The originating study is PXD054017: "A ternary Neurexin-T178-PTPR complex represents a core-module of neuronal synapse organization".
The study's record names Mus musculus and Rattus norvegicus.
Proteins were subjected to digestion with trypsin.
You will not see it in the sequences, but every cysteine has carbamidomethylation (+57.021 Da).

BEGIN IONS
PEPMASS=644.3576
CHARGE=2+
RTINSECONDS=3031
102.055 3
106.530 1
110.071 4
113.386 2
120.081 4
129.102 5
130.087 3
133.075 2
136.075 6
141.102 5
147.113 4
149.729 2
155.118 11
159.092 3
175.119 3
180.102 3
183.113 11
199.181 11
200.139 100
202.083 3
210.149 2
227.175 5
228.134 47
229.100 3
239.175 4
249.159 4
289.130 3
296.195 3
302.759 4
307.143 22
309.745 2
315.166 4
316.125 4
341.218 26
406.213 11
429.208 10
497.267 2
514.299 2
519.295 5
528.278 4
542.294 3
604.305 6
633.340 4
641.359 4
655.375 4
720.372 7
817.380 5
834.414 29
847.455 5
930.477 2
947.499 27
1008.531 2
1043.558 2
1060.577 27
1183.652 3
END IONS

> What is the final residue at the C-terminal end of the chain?
K, lysine.

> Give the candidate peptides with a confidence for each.
* NILINSNLVCK [99%]

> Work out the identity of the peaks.
129.102 y1-H2O, 130.087 y1-NH3, 147.113 y1, 199.181 IL-CO internal, 200.139 a2, 202.083 NS internal, 227.175 IL internal, 228.134 b2, 289.130 y2-H2O, 307.143 y2, 315.166 INS internal, 316.125 NSN internal, 341.218 b3, 406.213 y3, 429.208 INSN internal, 519.295 y4, 633.340 y5, 655.375 b6, 720.372 y6, 817.380 y7-NH3, 834.414 y7, 930.477 y8-NH3, 947.499 y8, 1043.558 y9-NH3, 1060.577 y9